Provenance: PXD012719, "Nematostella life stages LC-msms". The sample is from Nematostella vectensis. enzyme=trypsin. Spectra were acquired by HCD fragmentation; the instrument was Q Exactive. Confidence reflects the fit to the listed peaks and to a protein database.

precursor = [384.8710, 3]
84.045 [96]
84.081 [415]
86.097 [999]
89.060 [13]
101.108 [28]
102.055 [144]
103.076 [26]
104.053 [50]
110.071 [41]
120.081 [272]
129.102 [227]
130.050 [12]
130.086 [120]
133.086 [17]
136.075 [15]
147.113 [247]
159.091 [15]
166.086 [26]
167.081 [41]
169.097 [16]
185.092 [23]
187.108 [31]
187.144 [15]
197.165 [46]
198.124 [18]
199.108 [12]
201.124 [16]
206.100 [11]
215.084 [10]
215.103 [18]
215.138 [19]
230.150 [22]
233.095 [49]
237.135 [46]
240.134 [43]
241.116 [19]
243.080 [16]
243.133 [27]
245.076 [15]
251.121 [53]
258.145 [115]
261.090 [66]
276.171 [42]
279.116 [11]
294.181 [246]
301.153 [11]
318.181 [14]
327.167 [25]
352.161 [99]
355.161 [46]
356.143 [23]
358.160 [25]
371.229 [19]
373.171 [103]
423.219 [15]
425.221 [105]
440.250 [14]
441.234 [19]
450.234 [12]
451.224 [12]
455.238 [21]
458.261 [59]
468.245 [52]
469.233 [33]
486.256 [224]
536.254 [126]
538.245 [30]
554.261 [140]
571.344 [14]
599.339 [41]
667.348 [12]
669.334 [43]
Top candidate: KEDLLEMFK 99%
Modifications: none
Molecular formula: C52H85N11O16S
Matched intensity: 84%
From protein: threonine--tRNA ligase (NEMVEDRAFT_v1g219591, A7SYN6)
Protein's organism: Nematostella vectensis
Precursor neutral mass: 1151.591 Da
Peak assignments:
* 86.097 = imm. L/I
* 84.081 = imm. K-NH3
* 120.081 = imm. F
* 147.113 = y1
* 294.181 = y2
* 129.102 = y1-H2O
* 486.256 = b4
* 102.055 = imm. E
* 554.261 = y4
* 536.254 = y4-H2O
* 130.086 = y1-NH3
* 258.145 = b2
* 425.221 = y3
* 373.171 = b3
* 84.045 = imm. E-H2O
* 261.090 = int. EM
* 458.261 = a4
* 251.121 = int. MF-CO
* 468.245 = b4-H2O
* 104.053 = imm. M
* 233.095 = int. EM-CO
* 355.161 = b3-H2O
* 240.134 = b2-H2O
* 276.171 = y2-H2O
* 599.339 = b5
* 469.233 = b4-NH3
* 101.108 = a1
* 243.133 = int. LE
* 358.160 = int. EDL
* 356.143 = b3-NH3
* 230.150 = a2
* 241.116 = b2-NH3
* 215.138 = int. LE-CO
* 243.080 = int. EM-H2O
* 245.076 = int. ED
* 571.344 = a5
* 667.348 = y5
* 279.116 = int. MF